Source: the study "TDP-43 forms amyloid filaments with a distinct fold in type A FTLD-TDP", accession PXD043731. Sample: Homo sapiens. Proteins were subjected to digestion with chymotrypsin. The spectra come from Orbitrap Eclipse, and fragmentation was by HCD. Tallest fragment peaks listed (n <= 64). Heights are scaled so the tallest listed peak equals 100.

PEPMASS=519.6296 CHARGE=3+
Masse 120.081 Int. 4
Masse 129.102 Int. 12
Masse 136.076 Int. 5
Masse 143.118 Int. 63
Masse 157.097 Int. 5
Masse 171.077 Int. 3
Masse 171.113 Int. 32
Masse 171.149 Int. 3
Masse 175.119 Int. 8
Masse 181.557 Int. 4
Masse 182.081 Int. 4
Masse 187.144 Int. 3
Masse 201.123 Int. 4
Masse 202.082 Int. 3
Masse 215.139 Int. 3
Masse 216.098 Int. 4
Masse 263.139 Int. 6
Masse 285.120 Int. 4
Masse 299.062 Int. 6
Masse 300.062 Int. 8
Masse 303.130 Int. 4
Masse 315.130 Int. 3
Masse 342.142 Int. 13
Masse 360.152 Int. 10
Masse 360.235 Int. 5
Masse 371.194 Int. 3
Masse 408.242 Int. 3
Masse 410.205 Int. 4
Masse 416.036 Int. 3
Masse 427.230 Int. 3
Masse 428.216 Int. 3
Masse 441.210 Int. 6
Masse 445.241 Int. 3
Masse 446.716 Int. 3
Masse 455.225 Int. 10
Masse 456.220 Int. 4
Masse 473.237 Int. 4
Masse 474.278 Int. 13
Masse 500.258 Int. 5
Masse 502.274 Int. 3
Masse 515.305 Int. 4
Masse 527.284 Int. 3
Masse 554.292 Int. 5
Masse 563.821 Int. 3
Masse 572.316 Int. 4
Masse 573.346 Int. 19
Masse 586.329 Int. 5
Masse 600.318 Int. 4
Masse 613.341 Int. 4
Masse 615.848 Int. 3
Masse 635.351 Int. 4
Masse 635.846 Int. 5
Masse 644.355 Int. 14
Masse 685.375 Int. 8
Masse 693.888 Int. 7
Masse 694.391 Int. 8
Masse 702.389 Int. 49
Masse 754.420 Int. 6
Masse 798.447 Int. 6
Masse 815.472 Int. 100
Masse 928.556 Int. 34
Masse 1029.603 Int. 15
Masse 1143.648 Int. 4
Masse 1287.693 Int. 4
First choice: AVVGSNTIIEVNGKR (0.99)
PTMs: none
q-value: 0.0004
Source protein: Septin-7 (SEPTIN7, Q16181)
Position in protein: 247-261
What each peak is: y1 +R at 175.119, y3 +GK at 360.235, y4 +N at 474.278, y5 +V at 573.346, y6 +E at 702.389, y7 +I at 815.472, y7^2+ at 408.242, y8 +I at 928.556, y9 +T at 1029.603, y9^2+ at 515.305, y10 +N at 1143.648, y11^2+ +S at 615.848, y12 +G at 1287.693, y12^2+ at 644.355, y13^2+ +V at 693.888, b2 +AV at 171.113, y7-NH3 at 798.447, y12-H2O^2+ at 635.351, y12-NH3^2+ at 635.846, a2 at 143.118, int(VG-CO) at 129.102, int(VG) at 157.097, int(TI-CO) at 187.144, int(SN) at 202.082, int(TI) at 215.139, int(NT) at 216.098, int(SNT-H2O) at 285.120, int(SNT) at 303.130, int(GSNT) at 360.152, y13^2+ isotope at 694.391